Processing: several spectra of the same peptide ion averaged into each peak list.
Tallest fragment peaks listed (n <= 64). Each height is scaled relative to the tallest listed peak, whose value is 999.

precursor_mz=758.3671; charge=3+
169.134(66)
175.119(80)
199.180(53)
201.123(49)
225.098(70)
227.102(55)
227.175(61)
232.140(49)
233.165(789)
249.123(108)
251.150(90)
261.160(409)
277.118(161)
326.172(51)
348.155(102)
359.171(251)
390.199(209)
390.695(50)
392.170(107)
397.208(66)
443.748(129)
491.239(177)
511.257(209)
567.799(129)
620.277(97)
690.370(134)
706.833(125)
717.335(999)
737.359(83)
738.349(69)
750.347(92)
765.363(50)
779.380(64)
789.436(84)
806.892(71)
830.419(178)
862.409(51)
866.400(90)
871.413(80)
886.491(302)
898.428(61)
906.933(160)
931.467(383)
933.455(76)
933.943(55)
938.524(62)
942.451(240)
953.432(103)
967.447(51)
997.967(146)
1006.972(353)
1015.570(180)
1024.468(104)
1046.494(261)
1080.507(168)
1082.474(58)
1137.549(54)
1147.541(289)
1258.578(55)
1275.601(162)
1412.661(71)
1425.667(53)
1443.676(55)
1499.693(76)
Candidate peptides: {"IFEAAELSHQTN[+0.9840]TLPEVC[+57.0215]GR": 0.99}
Molecular formula: C97H153N27O34S
Monoisotopic mass: 2272.0794 Da
Cleavages seen: 19 of 19
Source protein: Glutamate synthase [NADPH] small chain (gltD, P09832)
Location: 77-96
Taxon: Escherichia coli
Assigned peaks:
  175.12 y1
  232.14 y2
  392.17 y3
  491.24 y4
  620.28 y5
  717.34 y6
  359.17 y6(2+)
  830.42 y7
  931.47 y8
  1046.49 y9
  1147.54 y10
  1275.60 y11
  1412.66 y12
  706.83 y12(2+)
  1499.69 y13
  750.35 y13(2+)
  806.89 y14(2+)
  871.41 y15(2+)
  906.93 y16(2+)
  942.45 y17(2+)
  1006.97 y18(2+)
  1080.51 y19(2+)
  261.16 b2
  390.20 b3
  1443.68 b13
  1258.58 y11-17
  862.41 y15-18(2+)
  933.94 y17-17(2+)
  997.97 y18-18(2+)
  1425.67 b13-18
  233.17 a2
  201.12 int(LS)
  225.10 int(SH)
  227.10 int(PE)
  249.12 int(FE-28)
  277.12 int(FE)
  326.17 int(PEV)
  348.16 int(FEA)

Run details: The sample is from Escherichia coli. Fragmentation method: HCD.